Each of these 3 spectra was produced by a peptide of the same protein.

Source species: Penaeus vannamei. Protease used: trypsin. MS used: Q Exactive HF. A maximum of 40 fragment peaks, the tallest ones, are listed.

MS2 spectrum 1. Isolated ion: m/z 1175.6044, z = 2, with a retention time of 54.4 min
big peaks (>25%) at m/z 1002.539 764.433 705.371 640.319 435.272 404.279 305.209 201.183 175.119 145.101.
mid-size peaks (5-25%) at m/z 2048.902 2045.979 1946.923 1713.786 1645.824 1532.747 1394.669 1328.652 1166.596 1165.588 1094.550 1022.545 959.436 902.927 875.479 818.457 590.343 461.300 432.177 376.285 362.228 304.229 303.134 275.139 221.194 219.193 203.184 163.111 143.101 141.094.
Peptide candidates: {"[+304.2054]-VGEDLGFYANTDTIDFIR": "high, 99%"}
Peaks accounted for: y1 (175.119), y3 (435.272), y6 (764.433), y9 (1094.550), y10 (1165.588), y11 (1328.652), y13 (1532.747), y14 (1645.824), y17 (1946.923), b1 (404.279), b2 (461.300), b3 (590.343), b4 (705.371), b5 (818.457), b6 (875.479), b7 (1022.545), b16-NH3 (2045.979), a1 (376.285), parent-H2O^2+ (1166.596)

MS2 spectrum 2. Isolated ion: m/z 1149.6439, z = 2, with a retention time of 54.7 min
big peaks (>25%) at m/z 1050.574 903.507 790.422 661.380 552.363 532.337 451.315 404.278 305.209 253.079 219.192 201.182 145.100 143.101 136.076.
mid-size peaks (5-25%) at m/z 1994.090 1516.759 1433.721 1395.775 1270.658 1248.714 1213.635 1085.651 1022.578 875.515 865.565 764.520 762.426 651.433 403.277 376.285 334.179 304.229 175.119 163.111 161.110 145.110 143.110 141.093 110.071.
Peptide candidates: {"[+304.2054]-VQEELFYGYTLVTK[+304.2054]": "high, 99%"}
Peaks accounted for: y1 (451.315), y2 (552.363), y3 (651.433), y4 (764.520), y5 (865.565), y7 (1085.651), y8 (1248.714), y9 (1395.775), b1 (404.278), b2 (532.337), b3 (661.380), b4 (790.422), b5 (903.507), b6 (1050.574), b7 (1213.635), b8 (1270.658), b9 (1433.721), b10-H2O (1516.759), a1 (376.285), a4 (762.426), a5 (875.515), a6 (1022.578), Y immonium (136.076)

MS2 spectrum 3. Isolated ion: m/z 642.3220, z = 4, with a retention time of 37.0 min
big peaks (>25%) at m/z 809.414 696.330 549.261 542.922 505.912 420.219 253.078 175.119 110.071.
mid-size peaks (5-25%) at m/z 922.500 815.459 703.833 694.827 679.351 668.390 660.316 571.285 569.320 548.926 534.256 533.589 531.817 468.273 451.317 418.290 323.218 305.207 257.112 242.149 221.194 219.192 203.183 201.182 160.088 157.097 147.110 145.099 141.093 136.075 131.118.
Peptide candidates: {"[+304.2054]-YTVFHHDDSHTILFESGTR": "high, 99%"}
Peaks accounted for: y1 (175.119), y4 (420.219), y5 (549.261), y6 (696.330), y7 (809.414), y8 (922.500), b1 (468.273), b2 (569.320), b3 (668.390), b4 (815.459), b8^2+ (660.316), b9^2+ (703.833), b11^3+ (548.926), b9-H2O^2+ (694.827), H immonium (110.071), Y immonium (136.075)

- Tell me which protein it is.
  Hemolymph clottable protein (C7M84_016267, A0A423SNP0).